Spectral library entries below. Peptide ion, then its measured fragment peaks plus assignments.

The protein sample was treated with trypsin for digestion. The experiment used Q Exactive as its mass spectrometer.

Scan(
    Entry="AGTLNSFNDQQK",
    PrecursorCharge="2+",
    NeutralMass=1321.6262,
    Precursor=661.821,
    data=[(1268.625, 10), (1149.025, 12), (981.428, 20), (980.437, 100, "y8"), (963.402, 36, "y8-NH3"), (866.394, 56, "y7"), (848.397, 16), (819.382, 17), (779.365, 39, "y6"), (632.295, 9, "y5"), (518.253, 5, "y4"), (403.233, 3, "y3"), (386.201, 5, "y3-NH3"), (315.201, 2), (297.190, 7), (258.144, 1, "y2-NH3"), (230.113, 7, "b3"), (212.102, 5, "b3-H2O"), (210.025, 2), (187.144, 3), (184.108, 1), (159.076, 1, "internal-GT")]
)
Assignment confidence: 99%

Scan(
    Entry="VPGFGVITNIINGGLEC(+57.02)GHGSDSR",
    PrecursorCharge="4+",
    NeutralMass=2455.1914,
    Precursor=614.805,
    data=[(1174.470, 10), (1084.430, 18), (1004.383, 36, "y9"), (998.564, 52, "b10"), (970.367, 10), (916.499, 21), (899.503, 6), (885.483, 100, "b9"), (875.336, 49, "y8"), (838.360, 5), (830.474, 7), (828.477, 17), (812.379, 7), (786.412, 5), (753.419, 5, "b8-H2O"), (730.334, 4), (715.315, 18, "y7"), (673.280, 54, "y13(2+)"), (670.393, 20, "b7"), (664.773, 13, "y13-NH3(2+)"), (659.366, 50), (655.760, 9), (587.747, 8, "y11(2+)"), (571.326, 5, "internal-PGFGVI"), (559.739, 3), (557.309, 12, "b6"), (527.248, 3), (521.230, 20, "y5"), (502.694, 3, "y9(2+)"), (473.284, 7), (458.241, 12, "b5"), (443.205, 2), (438.174, 3, "y8(2+)"), (430.243, 4, "a5"), (414.743, 2), (377.220, 2), (359.168, 2, "y3-H2O"), (345.226, 4), (262.151, 20, "y2"), (229.092, 2, "internal-NGG"), (210.026, 1), (175.119, 1, "y1")]
)
Assignment confidence: 98%

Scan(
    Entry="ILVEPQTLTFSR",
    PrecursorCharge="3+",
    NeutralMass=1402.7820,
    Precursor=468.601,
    data=[(1138.778, 30), (1133.360, 33), (1096.267, 27), (941.835, 23), (830.178, 18), (724.375, 64), (625.292, 74), (623.356, 26, "y5"), (567.319, 19), (510.266, 100, "y4"), (461.017, 15), (455.288, 15, "b4"), (409.221, 8, "y3"), (338.182, 37), (309.154, 5), (291.120, 23), (269.135, 29), (259.130, 6), (255.120, 31), (253.143, 4), (251.030, 5), (245.094, 13), (237.146, 3), (237.109, 5), (234.024, 5), (227.175, 9, "b2"), (226.120, 4), (210.024, 4), (201.124, 2), (199.181, 11, "a2"), (199.143, 2), (187.144, 3), (178.053, 3), (177.040, 2), (175.119, 6, "y1"), (173.128, 3), (171.150, 4), (163.111, 3), (155.869, 1), (153.383, 2), (120.081, 2, "immonium F"), (118.998, 2)]
)
Assignment confidence: 99%

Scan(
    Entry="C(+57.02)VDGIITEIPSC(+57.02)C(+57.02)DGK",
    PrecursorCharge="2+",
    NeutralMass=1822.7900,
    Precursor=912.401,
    data=[(1564.690, 11, "y14"), (1279.564, 66, "y11"), (1166.477, 45, "y10"), (1065.436, 10, "y9"), (936.394, 22, "y8"), (918.380, 1, "y8-H2O"), (888.416, 2, "b8"), (823.306, 100, "y7"), (805.295, 7, "y7-H2O"), (726.251, 4, "y6"), (658.328, 1, "b6"), (639.223, 3, "y5"), (620.180, 6, "internal-PSC(+57.02)C(+57.02)D"), (545.236, 4, "b5"), (517.244, 7, "a5"), (499.232, 2), (479.191, 3, "y4"), (454.230, 3), (446.172, 2), (432.154, 6, "b4"), (375.133, 3, "b3"), (260.106, 1, "b2"), (232.111, 3, "a2")]
)
Assignment confidence: 99%

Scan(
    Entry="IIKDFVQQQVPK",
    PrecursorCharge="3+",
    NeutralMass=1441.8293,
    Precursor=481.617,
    data=[(1088.552, 100), (974.511, 47), (727.405, 83, "y6"), (721.379, 34), (710.977, 19), (710.381, 34, "y6-NH3"), (636.808, 21), (617.363, 24, "b5"), (608.837, 52, "y10(2+)"), (599.348, 27, "y5"), (593.327, 14), (582.321, 17, "y5-NH3"), (575.350, 15), (541.454, 10), (466.236, 21), (462.271, 21), (446.800, 8), (407.813, 10), (368.155, 16), (355.204, 7), (351.259, 6), (344.721, 16), (343.233, 8, "y3"), (338.184, 5), (322.212, 21), (295.151, 10), (274.053, 5), (261.109, 39), (257.122, 5, "internal-QQ"), (253.139, 3), (251.125, 6), (244.165, 66, "y2"), (244.129, 4, "internal-KD"), (243.120, 14), (242.186, 5, "internal-IK"), (239.089, 5), (235.108, 3), (229.142, 16), (227.175, 10, "b2"), (226.154, 10, "y2-H2O"), (215.138, 3), (213.195, 3), (213.158, 2), (212.041, 4), (210.025, 11), (209.113, 5), (199.179, 32, "a2"), (197.129, 5, "internal-VP"), (185.164, 2), (178.053, 2), (176.019, 2), (154.119, 1), (147.113, 5, "y1"), (141.864, 1), (130.086, 4, "y1-NH3"), (129.102, 17, "y1-H2O"), (129.066, 1), (120.081, 3, "immonium F"), (101.071, 4, "immonium Q")]
)
Assignment confidence: 99%